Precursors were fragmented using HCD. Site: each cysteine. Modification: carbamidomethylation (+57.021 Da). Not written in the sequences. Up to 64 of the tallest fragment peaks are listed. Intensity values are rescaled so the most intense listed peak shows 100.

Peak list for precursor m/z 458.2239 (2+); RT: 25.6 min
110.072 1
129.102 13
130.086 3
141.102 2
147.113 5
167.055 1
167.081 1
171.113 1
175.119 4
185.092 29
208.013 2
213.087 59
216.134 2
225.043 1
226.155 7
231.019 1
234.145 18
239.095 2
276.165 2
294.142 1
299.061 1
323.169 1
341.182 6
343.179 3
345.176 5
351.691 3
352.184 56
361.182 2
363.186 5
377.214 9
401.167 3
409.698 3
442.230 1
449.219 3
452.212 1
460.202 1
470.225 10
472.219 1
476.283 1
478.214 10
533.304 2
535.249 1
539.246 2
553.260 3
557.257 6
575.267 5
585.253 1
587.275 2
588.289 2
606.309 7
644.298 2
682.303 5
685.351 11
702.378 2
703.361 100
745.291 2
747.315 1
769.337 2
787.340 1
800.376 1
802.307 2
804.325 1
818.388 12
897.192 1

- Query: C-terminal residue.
  Lysine, symbol K.

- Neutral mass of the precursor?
  It comes to 914.433 Da, via (m/z − 1.00728) × 2.

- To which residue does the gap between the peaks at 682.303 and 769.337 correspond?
  A gap of 87.034 fits serine (S), residue mass 87.032.

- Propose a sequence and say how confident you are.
  PDPKN(deam)ESK
Estimated confidence: firm, 99%

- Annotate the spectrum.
  129.10  y1-H2O
130.09  y1-NH3
147.11  y1
185.09  a2
213.09  b2
216.13  y2-H2O
226.16  internal PK
234.15  y2
341.18  internal DPK
343.18  y6-H2O++
345.18  y3-H2O
352.18  y6++
363.19  y3
409.70  y7++
449.22  precursor-H2O++
460.20  y4-H2O
470.23  internal PKN(deam)E
478.21  y4
535.25  b5-H2O
553.26  b5
557.26  internal PKN(deam)ES
606.31  y5
682.30  b6
685.35  y6-H2O
703.36  y6
769.34  b7
800.38  y7-H2O
818.39  y7

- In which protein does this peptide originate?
  Protein kinase C alpha type (PRKCA, P17252), residues 202 to 209.